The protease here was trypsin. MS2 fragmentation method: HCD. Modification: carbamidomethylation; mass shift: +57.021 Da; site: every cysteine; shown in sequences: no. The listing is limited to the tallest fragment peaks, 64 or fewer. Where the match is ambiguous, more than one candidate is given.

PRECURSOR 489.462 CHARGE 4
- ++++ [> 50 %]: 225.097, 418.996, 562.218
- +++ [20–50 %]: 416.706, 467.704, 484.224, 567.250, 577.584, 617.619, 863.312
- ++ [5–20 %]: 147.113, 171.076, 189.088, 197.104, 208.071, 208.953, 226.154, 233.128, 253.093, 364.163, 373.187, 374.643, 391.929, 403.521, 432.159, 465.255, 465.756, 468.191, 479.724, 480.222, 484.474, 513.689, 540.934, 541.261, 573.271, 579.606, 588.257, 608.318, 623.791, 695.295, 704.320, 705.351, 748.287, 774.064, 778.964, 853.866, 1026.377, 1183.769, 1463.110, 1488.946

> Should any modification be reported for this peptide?
The answer is yes: deamidation on N11.

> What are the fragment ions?
147.113 = y1+, 364.163 = y3+, 588.257 = y5+, 748.287 = y6+, 374.643 = y6++, 863.312 = y7+, 432.159 = y7++, 1026.377 = y8+, 513.689 = y8++, 562.218 = y9++, 577.584 = y15+++, 467.704 = y16++++, 225.097 = b2+, 468.191 = b5+, 567.250 = b6+, 704.320 = b7+, 416.706 = b8++, 197.104 = a2+, 226.154 = internal KP, 253.093 = internal HD

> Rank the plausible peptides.
SHDGAVHKPYN(+0.98)CSHCGK
Confidence: 99%
Other possibilities: none